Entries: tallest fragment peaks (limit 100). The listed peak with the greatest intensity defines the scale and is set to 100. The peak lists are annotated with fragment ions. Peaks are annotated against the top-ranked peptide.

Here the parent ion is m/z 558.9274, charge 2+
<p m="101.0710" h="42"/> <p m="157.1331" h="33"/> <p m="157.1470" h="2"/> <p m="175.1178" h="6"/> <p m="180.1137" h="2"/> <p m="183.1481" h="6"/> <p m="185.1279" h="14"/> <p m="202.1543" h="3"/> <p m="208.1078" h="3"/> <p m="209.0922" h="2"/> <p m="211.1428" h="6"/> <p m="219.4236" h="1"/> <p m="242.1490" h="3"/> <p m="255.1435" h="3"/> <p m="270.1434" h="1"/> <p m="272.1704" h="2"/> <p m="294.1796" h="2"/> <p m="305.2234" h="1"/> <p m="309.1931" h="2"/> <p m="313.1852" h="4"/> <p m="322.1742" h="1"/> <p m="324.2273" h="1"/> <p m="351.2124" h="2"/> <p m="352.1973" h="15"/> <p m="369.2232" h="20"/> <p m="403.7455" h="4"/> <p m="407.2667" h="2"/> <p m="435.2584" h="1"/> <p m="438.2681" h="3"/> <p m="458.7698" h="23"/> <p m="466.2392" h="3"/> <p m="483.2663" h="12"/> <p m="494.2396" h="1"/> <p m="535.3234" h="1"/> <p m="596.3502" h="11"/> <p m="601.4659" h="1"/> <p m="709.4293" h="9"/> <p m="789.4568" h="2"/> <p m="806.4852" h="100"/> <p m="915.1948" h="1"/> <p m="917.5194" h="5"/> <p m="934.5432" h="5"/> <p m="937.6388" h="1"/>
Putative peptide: no peptide assigned
Measured neutral mass: 1115.840 Da

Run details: Enzymatic digestion was performed using trypsin. Fragment spectra were generated by HCD and measured on Q Exactive HF.